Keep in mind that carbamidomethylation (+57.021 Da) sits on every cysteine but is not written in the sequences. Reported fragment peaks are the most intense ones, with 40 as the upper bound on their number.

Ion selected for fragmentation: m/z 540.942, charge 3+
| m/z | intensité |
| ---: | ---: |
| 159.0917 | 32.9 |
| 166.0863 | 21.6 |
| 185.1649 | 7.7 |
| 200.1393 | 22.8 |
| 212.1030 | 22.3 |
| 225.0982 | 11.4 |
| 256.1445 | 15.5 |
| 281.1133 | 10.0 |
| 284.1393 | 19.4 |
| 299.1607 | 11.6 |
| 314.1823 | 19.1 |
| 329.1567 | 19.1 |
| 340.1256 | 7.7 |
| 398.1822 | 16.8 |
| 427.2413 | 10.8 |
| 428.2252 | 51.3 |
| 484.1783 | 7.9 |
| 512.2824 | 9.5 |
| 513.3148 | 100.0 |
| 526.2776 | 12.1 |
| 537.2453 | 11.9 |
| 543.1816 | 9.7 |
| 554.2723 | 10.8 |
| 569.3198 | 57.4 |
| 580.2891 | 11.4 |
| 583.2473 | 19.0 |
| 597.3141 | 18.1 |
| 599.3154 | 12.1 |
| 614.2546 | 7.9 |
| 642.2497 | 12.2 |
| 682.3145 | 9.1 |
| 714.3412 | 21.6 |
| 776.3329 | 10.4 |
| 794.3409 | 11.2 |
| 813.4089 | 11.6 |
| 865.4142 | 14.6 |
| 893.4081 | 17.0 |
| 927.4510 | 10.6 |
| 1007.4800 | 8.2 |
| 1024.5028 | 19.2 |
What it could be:
1. AKNPWPNVDSHSGVL 0.99
Formula: C72H109N21O22
Monoisotopic mass: 1619.8056 Da
Share of listed intensity explained: 41%
Backbone bonds with an ion: 8 of 14
Species: Caenorhabditis elegans
Specificity: one end was not made by the enzyme
Assigned peaks: y5 512.2824; y6 599.3154; y7 714.3412; y8 813.4089; y9 927.4510; y10 1024.5028; b2 200.1393; b3 314.1823; b5 597.3141; b5++ 299.1607; y10-NH3 1007.4800; b5-NH3 580.2891; a5 569.3198; internal DSH 340.1256; internal NPW 398.1822; internal KNPW 526.2776; immonium W 159.0917

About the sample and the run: Sample origin: Caenorhabditis elegans. Experimental condition: strain: syp-4::ha(ie29); gfp::cosa-1(meIs8); genotype: HA-tagged SYP-4, GFP-tagged COSA-1; material: meiotic nuclei from germline; time: young adult (48 hours after L1); medium: peptone-enriched nematode growth medium with E. coli OP50; treatment: bait: anti-HA antibody (SYP-4::HA); extract: anti-HA immunoprecipitation, in-gel digestion. Digest: chymotrypsin.